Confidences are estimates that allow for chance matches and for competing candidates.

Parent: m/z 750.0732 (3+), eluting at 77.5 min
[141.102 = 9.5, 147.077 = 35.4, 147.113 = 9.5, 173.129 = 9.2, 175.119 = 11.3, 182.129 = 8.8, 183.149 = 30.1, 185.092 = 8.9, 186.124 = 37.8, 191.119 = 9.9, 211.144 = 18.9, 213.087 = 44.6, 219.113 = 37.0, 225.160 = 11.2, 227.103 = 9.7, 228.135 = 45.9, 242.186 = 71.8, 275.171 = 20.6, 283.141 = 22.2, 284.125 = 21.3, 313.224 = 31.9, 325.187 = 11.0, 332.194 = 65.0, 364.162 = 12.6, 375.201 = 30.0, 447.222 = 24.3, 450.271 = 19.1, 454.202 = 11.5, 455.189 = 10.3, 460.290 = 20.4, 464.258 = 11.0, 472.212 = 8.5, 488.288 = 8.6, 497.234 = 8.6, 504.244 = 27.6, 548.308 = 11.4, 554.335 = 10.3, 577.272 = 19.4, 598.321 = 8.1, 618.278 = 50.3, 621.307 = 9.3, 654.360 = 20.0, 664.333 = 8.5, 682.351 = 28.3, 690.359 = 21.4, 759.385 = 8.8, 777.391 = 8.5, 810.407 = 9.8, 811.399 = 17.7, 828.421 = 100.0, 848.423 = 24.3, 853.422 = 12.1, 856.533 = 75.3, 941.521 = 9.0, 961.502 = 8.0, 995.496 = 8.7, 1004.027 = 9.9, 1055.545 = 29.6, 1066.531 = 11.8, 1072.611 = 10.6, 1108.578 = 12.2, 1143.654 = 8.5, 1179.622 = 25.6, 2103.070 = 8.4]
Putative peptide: LKAFLASPEHVNLPINGN(deam)GKQ
Estimated probability: 99%
Runners-up: -
Formula: C101H162N28O30 | Monoisotopic mass: 2247.2012 Da | Mass error: -1.5 ppm | Share of listed intensity explained: 61% | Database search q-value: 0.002 | Species: Equus caballus | Neutral mass: 2247.198 Da
Identified fragments:
147.077	y1
275.171	y2
332.194	y3
447.222	y4
504.244	y5
618.278	y6
828.421	y8
941.521	y9
1055.545	y10
759.385	y14++
1004.027	y19++
242.186	b2
313.224	b3
460.290	b4
654.360	b12++
811.399	y8-NH3
995.496	y19-NH3++
225.160	b2-NH3
183.149	internal LP-CO
185.092	internal SP
186.124	internal GK
191.119	internal AF-CO
211.144	internal LP
219.113	internal AF
227.103	internal PE
228.135	internal NL
325.187	internal NLP
364.162	internal PEH
497.234	internal PINGN(deam)
577.272	internal PEHVN
690.359	internal PEHVNL

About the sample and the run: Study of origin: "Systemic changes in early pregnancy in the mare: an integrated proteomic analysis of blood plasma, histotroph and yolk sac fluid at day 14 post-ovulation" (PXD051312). The sample derives from Equus caballus. Proteins were subjected to digestion with trypsin. The technique used to fragment the peptides was HCD.